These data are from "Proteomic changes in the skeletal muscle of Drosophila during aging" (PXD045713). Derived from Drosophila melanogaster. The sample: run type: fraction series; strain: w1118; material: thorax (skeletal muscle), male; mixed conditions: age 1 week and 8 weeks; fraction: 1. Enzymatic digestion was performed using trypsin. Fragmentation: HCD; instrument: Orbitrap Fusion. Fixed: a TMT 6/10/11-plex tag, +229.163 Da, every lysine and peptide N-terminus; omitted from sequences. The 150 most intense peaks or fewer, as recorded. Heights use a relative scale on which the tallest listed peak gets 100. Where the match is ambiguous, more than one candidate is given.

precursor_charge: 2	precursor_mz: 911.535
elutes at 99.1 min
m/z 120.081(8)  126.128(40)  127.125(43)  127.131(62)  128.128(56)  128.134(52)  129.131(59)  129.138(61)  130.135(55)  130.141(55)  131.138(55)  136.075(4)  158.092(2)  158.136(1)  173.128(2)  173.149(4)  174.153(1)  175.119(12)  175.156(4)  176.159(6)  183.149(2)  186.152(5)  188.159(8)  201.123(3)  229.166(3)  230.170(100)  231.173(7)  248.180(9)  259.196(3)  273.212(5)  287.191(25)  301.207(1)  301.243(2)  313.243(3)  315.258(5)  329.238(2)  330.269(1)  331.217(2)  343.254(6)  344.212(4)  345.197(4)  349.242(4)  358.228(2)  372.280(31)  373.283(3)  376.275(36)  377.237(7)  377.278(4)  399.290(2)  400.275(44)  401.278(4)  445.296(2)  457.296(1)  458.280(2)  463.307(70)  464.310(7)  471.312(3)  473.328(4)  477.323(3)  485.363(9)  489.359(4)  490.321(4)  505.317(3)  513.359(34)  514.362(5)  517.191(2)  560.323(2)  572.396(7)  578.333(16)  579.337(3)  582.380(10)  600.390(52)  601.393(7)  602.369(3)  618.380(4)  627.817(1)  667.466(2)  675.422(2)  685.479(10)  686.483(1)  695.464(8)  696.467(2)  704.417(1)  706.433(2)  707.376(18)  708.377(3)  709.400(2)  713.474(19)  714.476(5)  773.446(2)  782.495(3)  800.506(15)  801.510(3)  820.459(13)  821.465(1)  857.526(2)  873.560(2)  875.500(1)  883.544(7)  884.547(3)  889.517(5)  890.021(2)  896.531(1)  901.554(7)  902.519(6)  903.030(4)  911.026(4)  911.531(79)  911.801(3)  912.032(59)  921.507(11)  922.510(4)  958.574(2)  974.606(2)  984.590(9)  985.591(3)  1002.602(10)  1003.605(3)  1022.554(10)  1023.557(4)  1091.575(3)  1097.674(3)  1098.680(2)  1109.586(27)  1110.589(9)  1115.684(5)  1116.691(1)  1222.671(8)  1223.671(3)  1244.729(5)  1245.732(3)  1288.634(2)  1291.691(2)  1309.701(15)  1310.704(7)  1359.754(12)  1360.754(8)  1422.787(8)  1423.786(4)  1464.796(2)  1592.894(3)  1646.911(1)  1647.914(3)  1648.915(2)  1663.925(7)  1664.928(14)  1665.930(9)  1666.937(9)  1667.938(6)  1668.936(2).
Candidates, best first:
  GILSISTTIEDSK - confident, 99%
Modifications: only the fixed ones; Molecular formula: C74[13C]8H142N16[15N]2O27; Share of listed intensity explained: 85%; Bonds covered: 12 of 12; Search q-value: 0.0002; Neutral mass: 1821.055 Da; Order not shown by the fragments: none
Peak labels: tag ion (230.170); precursor++ (911.531); y2+ (463.307); tag reporter (127.131); tag reporter (129.138); tag reporter (129.131); precursor++ 13C (912.032); tag reporter (128.128); tag reporter (131.138); tag reporter (130.141); tag reporter (130.135); b4+ (600.390); tag reporter (128.134); b2+ (400.275); tag reporter (127.125); tag reporter (126.128); y1+ (376.275); b3+ (513.359); a2+ (372.280); y8+ (1109.586); b1+ (287.191); b5+ (713.474); y4+ (707.376); y3+ (578.333); y10+ (1309.701); b6+ (800.506); y5+ (820.459); b11+ (1359.754); y6+ (921.507); b4-H2O+ (582.380); y7+ (1022.554); a5+ (685.479); b8+ (1002.602); y8+ 13C (1110.589); a3+ (485.363); b8-H2O+ (984.590); b11+ 13C (1360.754); b5-H2O+ (695.464); y11+ (1422.787); y9+ (1222.671); b7+ (901.554); y2+ 13C (464.310); y10+ 13C (1310.704); tag ion 13C (231.173); a4+ (572.396); b7-H2O+ (883.544); b4+ 13C (601.393); precursor-H2O++ (902.519); b10+ (1244.729); b9+ (1115.684); b5+ 13C (714.476); b3+ 13C (514.362); y11+ 13C (1423.786); y7+ 13C (1023.557); b2+ 13C (401.278); y1+ 13C (377.278); y6+ 13C (922.510); a2+ 13C (373.283); b9-H2O+ (1097.674); b6+ 13C (801.510); y9+ 13C (1223.671); y3+ 13C (579.337); b8+ 13C (1003.605); y4+ 13C (708.377); a1+ (259.196); int(LS) (201.123); b6-H2O+ (782.495); y8-H2O+ (1091.575); b10+ 13C (1245.732); b8-H2O+ 13C (985.591); b7-H2O+ 13C (884.547); b5-H2O+ 13C (696.467); y10-H2O+ (1291.691); a8+ (974.606); a7+ (873.560); b9-H2O+ 13C (1098.680); y2-H2O+ (445.296); int(LS-CO) (173.128); y3-H2O+ (560.323); b9+ 13C (1116.691); y5+ 13C (821.465); a5+ 13C (686.483)